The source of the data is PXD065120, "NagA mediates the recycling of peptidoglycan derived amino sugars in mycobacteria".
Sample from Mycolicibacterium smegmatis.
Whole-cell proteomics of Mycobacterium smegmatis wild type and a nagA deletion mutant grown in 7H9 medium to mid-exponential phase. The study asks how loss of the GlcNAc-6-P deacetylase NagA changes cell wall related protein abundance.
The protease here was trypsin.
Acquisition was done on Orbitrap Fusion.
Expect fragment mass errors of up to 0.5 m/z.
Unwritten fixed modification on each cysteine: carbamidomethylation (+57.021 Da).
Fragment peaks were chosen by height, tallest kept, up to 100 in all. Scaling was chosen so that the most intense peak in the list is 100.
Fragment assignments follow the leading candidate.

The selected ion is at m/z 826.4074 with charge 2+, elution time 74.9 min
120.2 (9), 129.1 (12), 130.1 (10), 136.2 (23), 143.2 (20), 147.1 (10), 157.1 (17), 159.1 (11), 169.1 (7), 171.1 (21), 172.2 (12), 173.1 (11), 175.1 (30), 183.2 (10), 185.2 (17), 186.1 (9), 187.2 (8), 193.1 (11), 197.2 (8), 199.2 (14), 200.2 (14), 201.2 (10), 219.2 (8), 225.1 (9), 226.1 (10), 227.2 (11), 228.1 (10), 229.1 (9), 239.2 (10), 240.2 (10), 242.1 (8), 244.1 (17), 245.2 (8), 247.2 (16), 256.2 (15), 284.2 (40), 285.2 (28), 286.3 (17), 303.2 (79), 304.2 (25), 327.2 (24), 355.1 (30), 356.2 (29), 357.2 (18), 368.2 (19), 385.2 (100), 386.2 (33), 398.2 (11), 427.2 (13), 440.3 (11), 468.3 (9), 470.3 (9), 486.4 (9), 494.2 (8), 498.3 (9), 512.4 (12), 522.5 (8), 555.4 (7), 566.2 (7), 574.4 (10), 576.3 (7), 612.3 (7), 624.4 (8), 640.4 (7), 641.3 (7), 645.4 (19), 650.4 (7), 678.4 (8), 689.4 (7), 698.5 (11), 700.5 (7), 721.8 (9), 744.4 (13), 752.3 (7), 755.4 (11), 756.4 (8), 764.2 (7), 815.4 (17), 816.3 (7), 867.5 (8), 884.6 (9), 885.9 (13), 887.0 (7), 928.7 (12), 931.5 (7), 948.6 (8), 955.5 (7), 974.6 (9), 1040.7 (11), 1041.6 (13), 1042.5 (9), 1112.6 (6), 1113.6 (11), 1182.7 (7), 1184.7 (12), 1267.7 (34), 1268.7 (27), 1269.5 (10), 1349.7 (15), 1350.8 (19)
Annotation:
175.1	y1
303.2	y2
678.4	y5
1267.7	y10
385.2	b3
698.5	b6
974.6	b8
1349.7	b11
157.1	y1-H2O
368.2	b3-NH3
129.1	a1
242.1	a2
120.2	Imm-F
386.2	b3 M+1
1268.7	y10 M+1
Peptide call: RLDPSEFEFLDQR (probable, 90%)
Elemental formula: C73H110N20O24
Calculated mass: 1650.8002 Da
Intensity explained: 29%
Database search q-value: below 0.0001
Precursor neutral mass: 1650.800 Da
Order taken from the database: R1-D3, P4-E6, F7-E8, F9-D11